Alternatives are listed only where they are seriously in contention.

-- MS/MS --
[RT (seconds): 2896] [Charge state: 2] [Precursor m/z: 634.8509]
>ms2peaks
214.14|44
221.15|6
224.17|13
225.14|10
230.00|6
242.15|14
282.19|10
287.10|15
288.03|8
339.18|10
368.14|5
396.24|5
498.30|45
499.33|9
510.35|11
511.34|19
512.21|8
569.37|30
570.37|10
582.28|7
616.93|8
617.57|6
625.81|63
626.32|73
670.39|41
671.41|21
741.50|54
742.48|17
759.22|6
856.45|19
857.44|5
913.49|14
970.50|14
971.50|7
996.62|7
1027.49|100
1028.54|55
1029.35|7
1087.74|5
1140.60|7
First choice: QLGGGDATAPLLR
Reliability: very strong
Could also be: n/a
Mods: none | Calculated monoisotopic mass: 1267.6884 Da | Matched intensity: 75% | Bond coverage: 9 of 12 | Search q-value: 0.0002
Assignments: y4 498.30; y5 569.37; y6 670.39; y7 741.50; y8 856.45; y9 913.49; y10 970.50; y11 1027.49; y12 1140.60; b2 242.15; b2-H2O 224.17; b3-NH3 282.19; b4-NH3 339.18; b5-NH3 396.24; b7-NH3 582.28; a2 214.14; prec-H2O²⁺ 625.81; y4 iso1 499.33; y5 iso1 570.37; y6 iso1 671.41; y7 iso1 742.48; y8 iso1 857.44; y10 iso1 971.50; y11 iso1 1028.54

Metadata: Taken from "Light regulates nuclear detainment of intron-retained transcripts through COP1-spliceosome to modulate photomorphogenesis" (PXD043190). Species: Arabidopsis thaliana. Protein cleavage by trypsin. Mass spectrometer Orbitrap Fusion, fragmentation HCD. Fragment tolerance: 0.5 m/z.